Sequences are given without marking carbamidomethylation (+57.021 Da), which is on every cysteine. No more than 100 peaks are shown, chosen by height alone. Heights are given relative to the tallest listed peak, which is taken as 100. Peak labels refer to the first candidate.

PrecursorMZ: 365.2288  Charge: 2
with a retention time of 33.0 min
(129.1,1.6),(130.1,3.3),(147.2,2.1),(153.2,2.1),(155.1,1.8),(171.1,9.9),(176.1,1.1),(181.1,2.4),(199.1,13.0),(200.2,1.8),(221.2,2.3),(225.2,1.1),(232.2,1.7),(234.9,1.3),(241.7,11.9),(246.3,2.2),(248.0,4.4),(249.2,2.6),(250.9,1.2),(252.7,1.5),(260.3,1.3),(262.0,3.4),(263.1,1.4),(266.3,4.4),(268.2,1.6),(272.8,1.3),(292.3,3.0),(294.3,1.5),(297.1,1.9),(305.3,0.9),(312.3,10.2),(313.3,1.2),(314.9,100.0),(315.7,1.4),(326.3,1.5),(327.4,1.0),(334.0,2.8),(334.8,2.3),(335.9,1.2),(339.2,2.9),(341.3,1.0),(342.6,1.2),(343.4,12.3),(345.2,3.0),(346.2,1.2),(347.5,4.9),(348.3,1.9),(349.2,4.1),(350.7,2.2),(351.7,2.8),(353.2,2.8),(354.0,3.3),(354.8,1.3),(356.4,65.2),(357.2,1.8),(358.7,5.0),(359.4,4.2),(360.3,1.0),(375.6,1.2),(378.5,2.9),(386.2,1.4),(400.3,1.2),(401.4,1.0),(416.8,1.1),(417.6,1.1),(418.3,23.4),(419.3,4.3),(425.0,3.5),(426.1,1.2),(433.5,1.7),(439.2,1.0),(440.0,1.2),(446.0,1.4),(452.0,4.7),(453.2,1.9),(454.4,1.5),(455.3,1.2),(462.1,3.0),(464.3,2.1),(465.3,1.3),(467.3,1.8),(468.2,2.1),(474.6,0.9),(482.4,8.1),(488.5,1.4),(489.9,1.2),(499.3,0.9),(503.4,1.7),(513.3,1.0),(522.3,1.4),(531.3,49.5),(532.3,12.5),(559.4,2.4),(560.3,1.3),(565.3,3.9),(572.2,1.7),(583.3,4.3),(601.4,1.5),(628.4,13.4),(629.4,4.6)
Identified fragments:
mz,ion
147.2,y1 +K
248.0,y2 +T
418.3,y4 +GL
531.3,y5 +L
628.4,y6 +P
314.9,y6(2+)
199.1,b2 +TP
312.3,b3 +L
482.4,b5 +GL
583.3,b6 +T
130.1,y1-NH3
181.1,b2-H2O
464.3,b5-H2O
565.3,b6-H2O
171.1,a2
356.4,parent-H2O(2+)
419.3,y4+i
532.3,y5+i
629.4,y6+i
Peptide: TPLGLTK (0.95)
Calculated monoisotopic mass: 728.4432 Da
Precursor mass error: -0.3 ppm
Backbone bonds with an ion: 5 of 6

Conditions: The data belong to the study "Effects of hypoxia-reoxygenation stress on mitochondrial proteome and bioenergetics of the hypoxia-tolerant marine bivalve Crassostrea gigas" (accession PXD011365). The biological material was derived from Magallana gigas. The digestion used trypsin. Fragmentation by CID. The fragment scans are low resolution (about ±0.5 m/z).